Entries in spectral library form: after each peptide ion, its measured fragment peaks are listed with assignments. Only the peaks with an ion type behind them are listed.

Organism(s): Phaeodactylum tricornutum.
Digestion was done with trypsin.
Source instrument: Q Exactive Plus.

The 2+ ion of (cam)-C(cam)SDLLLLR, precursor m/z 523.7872
'86.097','10000' immonium L/I
'133.042','749' immonium C(cam)
'158.092','785' y1-NH3
'175.118','5918' y1
'190.063','2698' a1
'199.179','762' internal LL-CO
'201.122','583' internal DL-CO
'227.174','1071' internal LL
'229.118','569' internal DL
'271.175','1255' y2-NH3
'277.094','546' a2
'288.201','2878' y2
'305.090','693' b2
'316.147','533' internal SDL
'342.203','743' internal DLL
'384.258','789' y3-NH3
'401.285','5332' y3
'420.116','1895' b3
'429.232','464' internal SDLL
'514.369','6064' y4
'533.200','619' b4
'627.451','5181' y5
'742.478','6567' y6
'811.496','609' y7-H2O
'829.509','5068' y7
Reliability: fairly high